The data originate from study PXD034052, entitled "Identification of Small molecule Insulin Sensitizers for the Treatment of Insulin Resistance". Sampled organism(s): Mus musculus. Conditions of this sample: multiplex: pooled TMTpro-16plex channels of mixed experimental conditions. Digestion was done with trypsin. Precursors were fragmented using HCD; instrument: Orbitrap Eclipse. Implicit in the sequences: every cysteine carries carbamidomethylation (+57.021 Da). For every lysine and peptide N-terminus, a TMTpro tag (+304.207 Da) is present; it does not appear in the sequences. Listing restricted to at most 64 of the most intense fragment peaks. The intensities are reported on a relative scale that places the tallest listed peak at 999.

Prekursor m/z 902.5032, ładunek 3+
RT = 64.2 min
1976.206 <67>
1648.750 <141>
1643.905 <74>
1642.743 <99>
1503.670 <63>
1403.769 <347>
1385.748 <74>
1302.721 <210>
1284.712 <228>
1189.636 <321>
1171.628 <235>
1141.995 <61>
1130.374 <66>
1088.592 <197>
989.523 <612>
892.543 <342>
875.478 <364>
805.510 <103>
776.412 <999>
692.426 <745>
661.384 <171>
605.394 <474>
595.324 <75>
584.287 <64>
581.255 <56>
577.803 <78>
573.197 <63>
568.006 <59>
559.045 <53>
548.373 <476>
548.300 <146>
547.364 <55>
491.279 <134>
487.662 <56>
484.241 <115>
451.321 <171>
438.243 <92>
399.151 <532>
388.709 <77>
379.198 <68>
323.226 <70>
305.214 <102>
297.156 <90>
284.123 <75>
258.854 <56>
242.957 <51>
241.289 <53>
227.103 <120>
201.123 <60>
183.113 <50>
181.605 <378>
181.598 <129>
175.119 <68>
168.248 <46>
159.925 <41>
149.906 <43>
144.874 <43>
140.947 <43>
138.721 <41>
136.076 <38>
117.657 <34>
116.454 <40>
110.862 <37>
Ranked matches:
* GEGLDVNVTLPEGDISISGPK [firm]
Modified residues: only the fixed ones | Elemental formula: C106[13C]14H199N25[15N]4O40 | Explained intensity: 72% | Cleavages seen: 15 of 20 | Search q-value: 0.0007 | Protein: AHNAK nucleoprotein (Ahnak, E9Q616) | Taxon: Mus musculus | Neutral mass: 2704.488 Da | Stretches of unproven order: G1-E2, P11-I15
Interpreted peaks: 183.113 (internal-VT-H2O); 201.123 (internal-VT); 227.103 (internal-PE); 284.123 (internal-PEG); 305.214 (intact tag); 399.151 (internal-PEGD); 451.321 (y1); 491.279 (b2); 548.300 (b3); 548.373 (y2); 605.394 (y3); 661.384 (b4); 692.426 (y4); 776.412 (b5); 805.510 (y5); 875.478 (b6); 892.543 (y6); 989.523 (b7); 1088.592 (b8); 1171.628 (b9-H2O); 1189.636 (b9); 1284.712 (b10-H2O); 1302.721 (b10); 1385.748 (y11-H2O); 1403.769 (y11)